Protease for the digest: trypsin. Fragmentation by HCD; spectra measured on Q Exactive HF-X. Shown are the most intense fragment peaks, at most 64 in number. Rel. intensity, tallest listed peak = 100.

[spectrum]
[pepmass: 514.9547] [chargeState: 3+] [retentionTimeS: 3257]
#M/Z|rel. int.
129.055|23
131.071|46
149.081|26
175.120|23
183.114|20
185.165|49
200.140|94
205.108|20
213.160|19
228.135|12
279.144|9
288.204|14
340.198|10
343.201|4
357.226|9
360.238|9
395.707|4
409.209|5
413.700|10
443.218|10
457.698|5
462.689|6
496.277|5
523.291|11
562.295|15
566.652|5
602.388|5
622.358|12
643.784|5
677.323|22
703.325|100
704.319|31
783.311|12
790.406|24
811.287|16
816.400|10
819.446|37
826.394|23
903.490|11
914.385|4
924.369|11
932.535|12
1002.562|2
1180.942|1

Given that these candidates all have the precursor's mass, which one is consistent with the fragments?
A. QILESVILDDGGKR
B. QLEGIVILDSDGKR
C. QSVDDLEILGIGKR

QLEGIVILDSDGKR (B).

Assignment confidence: almost certain
Labelled peaks:
y7 790.41
y1 175.12
y6 677.32
y5 562.30
b6-H2O 622.36
y8 903.49
b5-H2O 523.29
y3 360.24
y7²⁺ 395.71
a3 343.20
y9 1002.56